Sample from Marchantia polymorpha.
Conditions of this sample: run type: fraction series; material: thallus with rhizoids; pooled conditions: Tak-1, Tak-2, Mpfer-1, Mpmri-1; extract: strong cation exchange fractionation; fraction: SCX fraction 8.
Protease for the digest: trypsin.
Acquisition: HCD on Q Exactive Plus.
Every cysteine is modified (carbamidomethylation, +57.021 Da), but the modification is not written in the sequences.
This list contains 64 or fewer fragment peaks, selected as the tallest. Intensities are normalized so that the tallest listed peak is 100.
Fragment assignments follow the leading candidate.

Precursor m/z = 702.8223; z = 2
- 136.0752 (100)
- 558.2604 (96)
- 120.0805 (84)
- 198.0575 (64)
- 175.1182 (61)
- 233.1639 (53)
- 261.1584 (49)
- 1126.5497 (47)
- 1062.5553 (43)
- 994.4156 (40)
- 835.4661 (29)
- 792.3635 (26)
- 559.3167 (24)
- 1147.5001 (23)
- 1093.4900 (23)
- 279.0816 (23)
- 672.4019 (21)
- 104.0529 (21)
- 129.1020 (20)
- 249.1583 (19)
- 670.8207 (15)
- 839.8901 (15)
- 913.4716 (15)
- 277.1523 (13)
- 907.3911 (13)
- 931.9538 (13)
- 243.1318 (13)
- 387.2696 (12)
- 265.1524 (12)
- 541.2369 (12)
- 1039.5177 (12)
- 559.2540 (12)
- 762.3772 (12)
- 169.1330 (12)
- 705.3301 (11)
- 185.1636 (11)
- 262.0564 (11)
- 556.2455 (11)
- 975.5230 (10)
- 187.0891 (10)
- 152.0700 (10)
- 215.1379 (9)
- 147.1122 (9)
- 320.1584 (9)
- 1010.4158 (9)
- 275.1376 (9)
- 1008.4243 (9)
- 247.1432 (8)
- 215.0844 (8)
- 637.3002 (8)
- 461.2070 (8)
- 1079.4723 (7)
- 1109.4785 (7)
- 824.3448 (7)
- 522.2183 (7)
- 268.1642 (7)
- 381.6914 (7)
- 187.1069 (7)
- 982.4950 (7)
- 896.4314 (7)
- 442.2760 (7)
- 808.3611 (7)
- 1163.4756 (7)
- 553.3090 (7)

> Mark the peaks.
104.0529 immonium M, 136.0752 immonium Y, 175.1182 y1, 215.0844 b2-CH4SO, 279.0816 b2, 387.2696 y3, 559.3167 y5, 637.3002 y11^2, 670.8207 parent-CH4SO^2, 672.4019 y6, 835.4661 y7, 975.5230 y9-CH4SO, 982.4950 y8, 1039.5177 y9, 1062.5553 y10-CH4SO, 1126.5497 y10

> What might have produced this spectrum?
#1 MM[+15.9949]SGM[+15.9949]YLGDLVR (90%)
#2 M[+15.9949]MSGM[+15.9949]YLGDLVR (10%)
These differ only in where the modification sits.

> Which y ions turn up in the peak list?
y1, y3, y5, y6, y7, y8, y9, y10 and y11.